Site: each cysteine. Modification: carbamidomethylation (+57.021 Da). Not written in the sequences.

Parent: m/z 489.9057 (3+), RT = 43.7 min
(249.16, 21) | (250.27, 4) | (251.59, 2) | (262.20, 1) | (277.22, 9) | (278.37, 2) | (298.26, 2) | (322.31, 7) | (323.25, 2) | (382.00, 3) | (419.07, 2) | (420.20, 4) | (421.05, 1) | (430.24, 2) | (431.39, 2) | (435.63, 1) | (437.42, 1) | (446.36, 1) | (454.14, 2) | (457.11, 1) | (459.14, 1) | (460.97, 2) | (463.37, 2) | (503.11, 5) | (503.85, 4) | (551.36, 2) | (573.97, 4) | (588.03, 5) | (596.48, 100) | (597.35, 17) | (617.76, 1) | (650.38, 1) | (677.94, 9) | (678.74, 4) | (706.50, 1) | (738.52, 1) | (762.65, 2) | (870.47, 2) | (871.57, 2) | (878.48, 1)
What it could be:
1) LYWKDPNNDFR - 99%
Backbone bonds with an ion: 5 of 10 | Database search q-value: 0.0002 | Precursor neutral mass: 1466.695 Da
Labelled peaks: 249.16 (a2) | 277.22 (b2) | 322.31 (y2) | 382.00 (y6^2+) | 420.20 (y3-17) | 421.05 (y3-17 13C) | 551.36 (y4) | 573.97 (b9^2+) | 596.48 (y9^2+) | 677.94 (y10^2+) | 706.50 (b5)

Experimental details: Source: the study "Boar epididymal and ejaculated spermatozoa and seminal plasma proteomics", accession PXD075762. Species sampled: Sus scrofa domesticus. Sample details: strain: Pietrain; material: epididymal spermatozoa; health: mature fertile; fraction: gel band 18; extract: SDS extraction, SDS-PAGE in-gel tryptic digest. The digestion used trypsin. The instrument was LTQ Orbitrap Velos, and the fragmentation method was CID. Fragment m/z values are accurate only to about 0.5.